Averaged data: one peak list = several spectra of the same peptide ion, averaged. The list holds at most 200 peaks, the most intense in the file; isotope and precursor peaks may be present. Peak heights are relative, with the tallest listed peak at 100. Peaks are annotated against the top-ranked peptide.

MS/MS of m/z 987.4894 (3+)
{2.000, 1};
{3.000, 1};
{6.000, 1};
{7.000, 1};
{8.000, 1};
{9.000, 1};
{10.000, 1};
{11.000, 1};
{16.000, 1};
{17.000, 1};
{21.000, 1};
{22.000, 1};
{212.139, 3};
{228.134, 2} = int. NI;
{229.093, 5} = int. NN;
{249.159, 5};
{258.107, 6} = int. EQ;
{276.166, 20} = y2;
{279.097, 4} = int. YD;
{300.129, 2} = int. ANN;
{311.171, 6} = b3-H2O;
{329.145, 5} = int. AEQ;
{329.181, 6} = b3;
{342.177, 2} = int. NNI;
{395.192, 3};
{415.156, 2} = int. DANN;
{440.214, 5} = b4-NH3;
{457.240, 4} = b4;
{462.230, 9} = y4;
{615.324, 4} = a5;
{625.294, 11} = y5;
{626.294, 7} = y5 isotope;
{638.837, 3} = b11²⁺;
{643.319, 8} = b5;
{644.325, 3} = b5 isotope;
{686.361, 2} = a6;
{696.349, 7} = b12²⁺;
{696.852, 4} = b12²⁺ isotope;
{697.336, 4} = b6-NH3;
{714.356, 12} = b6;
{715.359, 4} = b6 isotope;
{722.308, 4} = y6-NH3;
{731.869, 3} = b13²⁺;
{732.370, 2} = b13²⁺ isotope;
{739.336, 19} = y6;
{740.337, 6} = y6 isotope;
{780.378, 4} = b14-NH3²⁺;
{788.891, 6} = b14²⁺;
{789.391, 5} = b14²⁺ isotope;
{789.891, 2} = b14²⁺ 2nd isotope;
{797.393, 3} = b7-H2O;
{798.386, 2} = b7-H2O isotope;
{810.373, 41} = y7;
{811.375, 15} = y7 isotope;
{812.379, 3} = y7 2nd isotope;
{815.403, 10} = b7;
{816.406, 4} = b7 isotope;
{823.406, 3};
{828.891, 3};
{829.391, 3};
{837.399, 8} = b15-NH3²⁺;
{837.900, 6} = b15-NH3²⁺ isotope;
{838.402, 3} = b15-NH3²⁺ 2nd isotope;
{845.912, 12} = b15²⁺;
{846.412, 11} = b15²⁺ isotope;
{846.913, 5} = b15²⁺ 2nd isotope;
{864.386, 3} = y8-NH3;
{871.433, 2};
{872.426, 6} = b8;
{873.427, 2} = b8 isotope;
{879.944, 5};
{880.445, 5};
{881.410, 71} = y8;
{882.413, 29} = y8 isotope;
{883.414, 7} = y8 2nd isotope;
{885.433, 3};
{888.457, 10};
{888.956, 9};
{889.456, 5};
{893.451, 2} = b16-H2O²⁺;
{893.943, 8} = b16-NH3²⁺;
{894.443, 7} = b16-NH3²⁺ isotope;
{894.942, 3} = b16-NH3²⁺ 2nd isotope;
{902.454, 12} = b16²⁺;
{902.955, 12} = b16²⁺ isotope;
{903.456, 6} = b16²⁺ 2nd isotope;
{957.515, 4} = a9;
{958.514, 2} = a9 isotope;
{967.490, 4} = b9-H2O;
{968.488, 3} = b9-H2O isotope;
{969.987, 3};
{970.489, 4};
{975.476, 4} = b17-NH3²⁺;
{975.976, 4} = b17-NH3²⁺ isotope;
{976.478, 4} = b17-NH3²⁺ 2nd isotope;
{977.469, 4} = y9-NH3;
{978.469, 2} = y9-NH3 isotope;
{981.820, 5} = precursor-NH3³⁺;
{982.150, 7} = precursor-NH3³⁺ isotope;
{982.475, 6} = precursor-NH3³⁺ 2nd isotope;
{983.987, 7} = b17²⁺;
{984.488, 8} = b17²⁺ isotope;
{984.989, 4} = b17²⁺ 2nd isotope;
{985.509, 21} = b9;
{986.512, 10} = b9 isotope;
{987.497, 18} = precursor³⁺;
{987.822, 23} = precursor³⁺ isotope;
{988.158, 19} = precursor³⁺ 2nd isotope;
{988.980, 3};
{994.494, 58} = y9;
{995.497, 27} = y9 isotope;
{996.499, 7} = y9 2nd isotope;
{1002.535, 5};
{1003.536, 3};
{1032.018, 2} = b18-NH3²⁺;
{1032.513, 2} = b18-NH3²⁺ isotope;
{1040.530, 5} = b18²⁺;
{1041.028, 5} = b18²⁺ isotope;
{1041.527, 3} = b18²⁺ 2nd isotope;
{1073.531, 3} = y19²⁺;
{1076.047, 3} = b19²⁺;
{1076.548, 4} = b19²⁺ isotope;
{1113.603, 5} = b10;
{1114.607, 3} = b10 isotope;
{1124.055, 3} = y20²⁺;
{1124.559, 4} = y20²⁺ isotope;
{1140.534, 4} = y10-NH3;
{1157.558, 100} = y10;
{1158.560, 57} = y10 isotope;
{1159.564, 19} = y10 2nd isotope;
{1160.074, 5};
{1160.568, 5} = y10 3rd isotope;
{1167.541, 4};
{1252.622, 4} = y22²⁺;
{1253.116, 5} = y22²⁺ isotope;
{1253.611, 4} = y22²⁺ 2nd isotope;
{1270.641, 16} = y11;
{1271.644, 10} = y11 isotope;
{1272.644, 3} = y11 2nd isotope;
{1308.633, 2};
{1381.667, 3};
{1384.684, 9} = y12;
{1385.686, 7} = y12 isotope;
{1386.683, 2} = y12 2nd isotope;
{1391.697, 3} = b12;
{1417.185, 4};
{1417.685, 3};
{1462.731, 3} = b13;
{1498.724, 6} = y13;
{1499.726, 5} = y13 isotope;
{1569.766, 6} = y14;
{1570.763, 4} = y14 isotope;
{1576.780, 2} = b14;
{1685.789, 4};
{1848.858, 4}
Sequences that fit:
1) KAEQWATGLKYDANNIYLAANYGETR (confidence 0.99)
Molecular formula: C132H198N36O42
Theoretical neutral mass: 2959.4464 Da
Matched intensity: 91%
Source protein: Outer membrane porin F (ompF, P02931)
Protein positions: 232-257
Species: Escherichia coli

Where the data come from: Taxonomy: Escherichia coli. Peptides were fragmented with HCD.